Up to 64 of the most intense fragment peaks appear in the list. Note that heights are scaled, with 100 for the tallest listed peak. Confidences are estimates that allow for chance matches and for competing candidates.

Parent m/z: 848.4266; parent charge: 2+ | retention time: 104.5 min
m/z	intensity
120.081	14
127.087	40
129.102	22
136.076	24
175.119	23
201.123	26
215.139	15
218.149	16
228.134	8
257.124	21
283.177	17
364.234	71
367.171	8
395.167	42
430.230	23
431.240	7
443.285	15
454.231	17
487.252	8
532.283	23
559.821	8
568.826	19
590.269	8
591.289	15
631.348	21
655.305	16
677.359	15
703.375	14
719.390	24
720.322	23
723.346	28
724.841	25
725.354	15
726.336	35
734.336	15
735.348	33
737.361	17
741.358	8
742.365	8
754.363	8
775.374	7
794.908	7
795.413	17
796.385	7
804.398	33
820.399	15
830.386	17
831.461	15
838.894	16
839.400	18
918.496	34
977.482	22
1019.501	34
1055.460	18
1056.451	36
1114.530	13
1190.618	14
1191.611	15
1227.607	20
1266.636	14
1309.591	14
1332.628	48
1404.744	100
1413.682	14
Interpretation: (+57.02)-AKPDIHPTWYPDAK (less likely); else AK(+57.02)PDIHPTWYPDAK (less likely)
The fragments leave the site open.
Observed mass: 1694.839 Da
Peak annotations under the best match:
120.081	14	?
127.087	40	?
129.102	22	y1-H2O
136.076	24	Imm-Y
175.119	23	?
201.123	26	y2-NH3
215.139	15	?
218.149	16	y2
228.134	8	?
257.124	21	?
283.177	17	?
364.234	71	?
367.171	8	?
395.167	42	?
430.230	23	y4
431.240	7	?
443.285	15	?
454.231	17	?
487.252	8	?
532.283	23	?
559.821	8	?
568.826	19	?
590.269	8	?
591.289	15	?
631.348	21	?
655.305	16	?
677.359	15	?
703.375	14	?
719.390	24	b6
720.322	23	?
723.346	28	?
724.841	25	?
725.354	15	?
726.336	35	?
734.336	15	?
735.348	33	?
737.361	17	?
741.358	8	?
742.365	8	?
754.363	8	?
775.374	7	b13^2
794.908	7	?
795.413	17	?
796.385	7	?
804.398	33	?
820.399	15	?
830.386	17	?
831.461	15	?
838.894	16	?
839.400	18	?
918.496	34	?
977.482	22	y8
1019.501	34	?
1055.460	18	?
1056.451	36	?
1114.530	13	y9
1190.618	14	?
1191.611	15	?
1227.607	20	y10
1266.636	14	b10
1309.591	14	?
1332.628	48	?
1404.744	100	?
1413.682	14	?

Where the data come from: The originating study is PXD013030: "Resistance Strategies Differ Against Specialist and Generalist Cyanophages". Digestion was done with trypsin. The spectra come from Q Exactive, and fragmentation was by HCD.